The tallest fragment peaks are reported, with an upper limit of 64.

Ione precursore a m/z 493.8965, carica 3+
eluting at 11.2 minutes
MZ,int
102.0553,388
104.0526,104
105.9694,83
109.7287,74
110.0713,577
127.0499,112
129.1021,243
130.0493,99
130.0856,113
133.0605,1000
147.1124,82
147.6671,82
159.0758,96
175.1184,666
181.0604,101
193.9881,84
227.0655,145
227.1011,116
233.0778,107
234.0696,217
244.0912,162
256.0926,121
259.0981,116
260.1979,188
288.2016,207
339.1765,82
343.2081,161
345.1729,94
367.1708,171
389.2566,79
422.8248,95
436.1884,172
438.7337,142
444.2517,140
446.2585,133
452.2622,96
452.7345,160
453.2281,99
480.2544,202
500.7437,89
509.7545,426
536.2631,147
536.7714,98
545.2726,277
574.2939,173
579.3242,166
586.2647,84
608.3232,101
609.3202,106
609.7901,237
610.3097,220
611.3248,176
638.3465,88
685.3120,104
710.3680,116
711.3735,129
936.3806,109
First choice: TGAHLVSTHNAEEN - very strong
PTMs: none
Molecular formula: C60H94N20O24
Bond coverage: 9 of 13
Neutral mass: 1478.668 Da
Peptide ends: one end was not made by the enzyme
Stretches of unproven order: T1-G2, A3-H4, S7-H9
Fragment matches:
- y1, 133.0605
- immonium H, 110.0713
- b10++, 509.7545
- immonium E, 102.0553
- b11++, 545.2726
- b12++, 609.7901
- b5, 480.2544
- b4, 367.1708
- b6, 579.3242
- y2-H2O, 244.0912
- b9++, 452.7345
- b11-H2O++, 536.2631
- b2, 159.0758
- a5, 452.2622
- a4, 339.1765

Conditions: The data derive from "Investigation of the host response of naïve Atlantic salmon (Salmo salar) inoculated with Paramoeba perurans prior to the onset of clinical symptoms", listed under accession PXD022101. Biological source: Salmo salar. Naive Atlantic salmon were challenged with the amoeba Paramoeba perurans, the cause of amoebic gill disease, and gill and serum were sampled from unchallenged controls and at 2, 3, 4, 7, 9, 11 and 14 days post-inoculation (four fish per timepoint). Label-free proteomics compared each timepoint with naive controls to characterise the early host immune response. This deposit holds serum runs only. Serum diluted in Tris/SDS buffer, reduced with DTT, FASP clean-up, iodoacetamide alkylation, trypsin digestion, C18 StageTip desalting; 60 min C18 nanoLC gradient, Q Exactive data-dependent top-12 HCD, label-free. Recorded for this sample: material: blood serum. The digesting enzyme was trypsin. Spectra were recorded on Q Exactive using HCD fragmentation.